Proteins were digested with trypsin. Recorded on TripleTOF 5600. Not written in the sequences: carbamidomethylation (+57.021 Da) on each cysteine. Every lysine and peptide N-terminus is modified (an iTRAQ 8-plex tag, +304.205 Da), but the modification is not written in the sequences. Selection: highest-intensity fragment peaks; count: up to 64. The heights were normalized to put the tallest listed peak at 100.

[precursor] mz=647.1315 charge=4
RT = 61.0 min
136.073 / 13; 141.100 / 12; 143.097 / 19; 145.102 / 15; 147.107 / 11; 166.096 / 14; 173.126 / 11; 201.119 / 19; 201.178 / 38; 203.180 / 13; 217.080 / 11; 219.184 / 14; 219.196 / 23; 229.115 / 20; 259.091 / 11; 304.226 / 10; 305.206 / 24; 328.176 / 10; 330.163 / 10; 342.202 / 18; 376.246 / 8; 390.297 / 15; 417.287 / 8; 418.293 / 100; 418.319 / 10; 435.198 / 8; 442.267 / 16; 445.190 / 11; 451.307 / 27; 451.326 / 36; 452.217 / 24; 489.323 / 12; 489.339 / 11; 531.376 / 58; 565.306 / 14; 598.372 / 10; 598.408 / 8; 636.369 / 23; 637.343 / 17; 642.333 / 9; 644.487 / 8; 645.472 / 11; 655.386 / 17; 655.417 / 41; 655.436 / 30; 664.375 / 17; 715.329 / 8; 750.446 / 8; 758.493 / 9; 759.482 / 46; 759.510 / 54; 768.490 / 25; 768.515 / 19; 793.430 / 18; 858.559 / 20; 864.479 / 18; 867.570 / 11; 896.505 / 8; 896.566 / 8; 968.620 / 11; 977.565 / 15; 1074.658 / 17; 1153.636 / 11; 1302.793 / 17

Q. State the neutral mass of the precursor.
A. The calculation (m/z − 1.00728) × 4 returns 2584.497 Da.

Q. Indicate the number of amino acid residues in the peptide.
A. The peptide has 18 residues.

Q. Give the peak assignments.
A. 330.163 internal SEI, 342.202 internal LID, 390.297 a1, 418.293 b1, 445.190 internal SEID, 451.326 y1, 531.376 b2, 655.417 y3, 759.482 b4, 768.490 y4, 858.559 b5, 864.479 y13++, 867.570 y5, 968.620 y6

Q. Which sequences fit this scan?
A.
1) ILIDVSEIDLTTTVLGFK [very high]

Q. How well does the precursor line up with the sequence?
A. The computed m/z is 647.1370; the error is therefore -8.5 ppm.

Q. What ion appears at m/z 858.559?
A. The m/z 858.559 peak is b5, meaning the first 5 residues (ILIDV), charge 1+.

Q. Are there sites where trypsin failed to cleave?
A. None were missed.